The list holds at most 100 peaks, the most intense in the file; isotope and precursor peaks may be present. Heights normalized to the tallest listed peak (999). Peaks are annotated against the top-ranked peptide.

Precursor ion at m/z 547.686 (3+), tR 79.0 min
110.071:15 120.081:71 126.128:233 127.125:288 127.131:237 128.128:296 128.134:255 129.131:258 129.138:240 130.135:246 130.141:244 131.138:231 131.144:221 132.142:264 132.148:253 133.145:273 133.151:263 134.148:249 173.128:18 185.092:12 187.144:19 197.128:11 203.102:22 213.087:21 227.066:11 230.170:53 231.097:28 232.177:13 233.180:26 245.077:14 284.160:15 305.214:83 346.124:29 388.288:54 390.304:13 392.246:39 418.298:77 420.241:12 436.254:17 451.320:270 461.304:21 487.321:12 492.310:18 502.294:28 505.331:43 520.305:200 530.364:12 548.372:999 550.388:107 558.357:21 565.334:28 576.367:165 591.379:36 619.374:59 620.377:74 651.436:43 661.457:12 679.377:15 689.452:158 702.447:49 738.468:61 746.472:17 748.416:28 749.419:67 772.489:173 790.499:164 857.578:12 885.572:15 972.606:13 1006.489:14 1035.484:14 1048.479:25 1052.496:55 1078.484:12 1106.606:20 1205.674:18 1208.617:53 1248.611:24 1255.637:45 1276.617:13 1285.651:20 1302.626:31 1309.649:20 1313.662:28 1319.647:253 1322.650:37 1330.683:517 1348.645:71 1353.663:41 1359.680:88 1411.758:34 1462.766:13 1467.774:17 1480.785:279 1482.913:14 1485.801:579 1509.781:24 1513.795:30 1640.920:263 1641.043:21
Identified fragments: y1 +K[TMTpro] at 451.320 | y2 +V at 550.388 | y3 +T at 651.436 | y4 +S at 738.468 | b1 +[TMTpro]-L at 418.298 | b2 +S at 505.331 | b3 +A at 576.367 | b4 +L at 689.452 | b5 +T at 790.499 | b2-H2O at 487.321 | b3-H2O at 558.357 | b5-H2O at 772.489 | b6-H2O at 885.572 | b7-H2O at 972.606 | a1 at 390.304 | a4 at 661.457 | precursor at 1641.043 | cleaved tag at 305.214 | tag reporter at 126.128 | tag reporter at 127.125 | tag reporter at 127.131 | tag reporter at 128.128 | tag reporter at 128.134 | tag reporter at 129.131 | tag reporter at 129.138 | tag reporter at 130.135 | tag reporter at 130.141 | tag reporter at 131.138 | tag reporter at 131.144 | tag reporter at 132.142 | tag reporter at 132.148 | tag reporter at 133.145 | tag reporter at 133.151 | tag reporter at 134.148
Proposed sequence: [TMTpro]-LSALTLSTVK[TMTpro] (0.99)
Mods: a TMTpro tag on the N-terminus and a TMTpro tag on K10
Theoretical neutral mass: 1640.0370 Da
Intensity explained: 53%
Backbone bonds with an ion: 9 of 9
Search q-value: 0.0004
Measured neutral mass: 1640.036 Da

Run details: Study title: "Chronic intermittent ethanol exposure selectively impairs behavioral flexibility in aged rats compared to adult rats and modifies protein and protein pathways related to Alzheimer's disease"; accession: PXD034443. The material is from Rattus norvegicus. Recorded for this sample: material: hippocampus; time: young adult (8 weeks old at start); tmt mix: ethanol gavage and water gavage rats; fraction: 23. For digestion, trypsin was used. Acquisition instrument: Q Exactive HF.